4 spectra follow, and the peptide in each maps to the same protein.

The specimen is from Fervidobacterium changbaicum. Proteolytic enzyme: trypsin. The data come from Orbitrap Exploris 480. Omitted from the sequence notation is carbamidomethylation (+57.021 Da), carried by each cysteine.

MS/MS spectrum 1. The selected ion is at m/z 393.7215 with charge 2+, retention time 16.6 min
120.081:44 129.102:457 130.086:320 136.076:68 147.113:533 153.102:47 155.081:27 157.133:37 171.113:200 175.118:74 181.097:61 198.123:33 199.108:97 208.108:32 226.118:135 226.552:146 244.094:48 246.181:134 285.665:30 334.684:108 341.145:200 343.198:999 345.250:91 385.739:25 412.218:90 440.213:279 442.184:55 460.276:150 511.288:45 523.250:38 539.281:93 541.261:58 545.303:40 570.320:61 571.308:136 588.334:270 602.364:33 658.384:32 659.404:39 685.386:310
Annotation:
  147.11 y1
  246.18 y2
  345.25 y3
  460.28 y4
  588.33 y5
  685.39 y6
  343.20 y6^2
  199.11 b2
  541.26 b5
  129.10 y1-H2O
  130.09 y1-NH3
  570.32 y5-H2O
  571.31 y5-NH3
  285.67 y5-H2O^2
  334.68 y6-NH3^2
  181.10 b2-H2O
  523.25 b5-H2O
  171.11 a2
  198.12 internal-PQ-CO
  226.12 internal-PQ
  244.09 internal-QD
  341.15 internal-PQD
  440.21 internal-PQDV
  539.28 internal-PQDVV
Matches: {"TPQDVVK": "99%"}

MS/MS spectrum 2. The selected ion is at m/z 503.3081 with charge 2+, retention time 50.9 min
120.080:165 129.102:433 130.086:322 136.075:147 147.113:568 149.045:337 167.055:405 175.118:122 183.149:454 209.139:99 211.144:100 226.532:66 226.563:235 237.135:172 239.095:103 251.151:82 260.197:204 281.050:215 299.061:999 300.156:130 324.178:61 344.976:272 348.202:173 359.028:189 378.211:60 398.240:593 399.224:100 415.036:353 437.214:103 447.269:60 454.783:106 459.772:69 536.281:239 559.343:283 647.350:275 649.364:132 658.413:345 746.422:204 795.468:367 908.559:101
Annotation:
  147.11 y1
  260.20 y2
  559.34 y5
  658.41 y6
  795.47 y7
  398.24 y7^2
  908.56 y8
  454.78 y8^2
  211.14 b2
  348.20 b3
  447.27 b4
  647.35 b6
  324.18 b6^2
  746.42 b7
  129.10 y1-H2O
  130.09 y1-NH3
  183.15 a2
  209.14 internal-HV-CO
  237.14 internal-HV
  251.15 internal-LH
  300.16 internal-VAE
  399.22 internal-VAEV
  437.21 internal-HVAE
Matches: {"PLHVAEVIK": "99%"}

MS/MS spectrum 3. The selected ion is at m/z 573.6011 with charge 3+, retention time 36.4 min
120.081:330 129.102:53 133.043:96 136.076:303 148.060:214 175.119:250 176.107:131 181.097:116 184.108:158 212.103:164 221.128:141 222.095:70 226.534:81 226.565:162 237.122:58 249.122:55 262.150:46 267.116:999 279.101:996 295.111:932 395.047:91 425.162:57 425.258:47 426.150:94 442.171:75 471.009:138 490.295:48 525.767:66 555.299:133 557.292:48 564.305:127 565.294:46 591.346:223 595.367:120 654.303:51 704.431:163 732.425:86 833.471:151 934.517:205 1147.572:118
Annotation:
  175.12 y1
  425.26 y3
  595.37 y5
  732.43 y6
  833.47 y7
  525.77 y9^2
  1147.57 y10
  654.30 y11^2
  249.12 b2
  565.29 y10-H2O^2
  221.13 a2
  120.08 immonium F
  133.04 immonium C(cam)
  136.08 immonium Y
Matches: {"FTYCPGCTHGIIHR": "99%"}

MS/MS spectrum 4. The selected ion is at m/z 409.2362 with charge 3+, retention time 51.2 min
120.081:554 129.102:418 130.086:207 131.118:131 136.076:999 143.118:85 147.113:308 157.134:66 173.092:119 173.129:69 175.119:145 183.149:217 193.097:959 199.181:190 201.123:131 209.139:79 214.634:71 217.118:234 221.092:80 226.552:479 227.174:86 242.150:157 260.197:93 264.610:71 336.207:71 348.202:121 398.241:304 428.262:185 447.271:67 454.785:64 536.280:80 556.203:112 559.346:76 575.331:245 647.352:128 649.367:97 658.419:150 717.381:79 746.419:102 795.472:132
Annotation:
  147.11 y1
  260.20 y2
  559.35 y5
  658.42 y6
  795.47 y7
  398.24 y7^2
  454.79 y8^2
  221.09 b2
  129.10 y1-H2O
  130.09 y1-NH3
  193.10 a2
  348.20 internal-PLH
  447.27 internal-PLHV
  647.35 internal-PLHVAE
  136.08 immonium Y
Matches: {"GYPLHVAEVIK": "99%"}

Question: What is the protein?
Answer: 2-oxoglutarate oxidoreductase (CBS1_01010, A0ABX5QQN8).

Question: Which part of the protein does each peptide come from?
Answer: FTYCPGCTHGIIHR (18-31), GYPLHVAEVIK (157-167), PLHVAEVIK (159-167), TPQDVVK (182-188).

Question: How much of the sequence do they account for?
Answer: 32 of 251 residues covered (13%).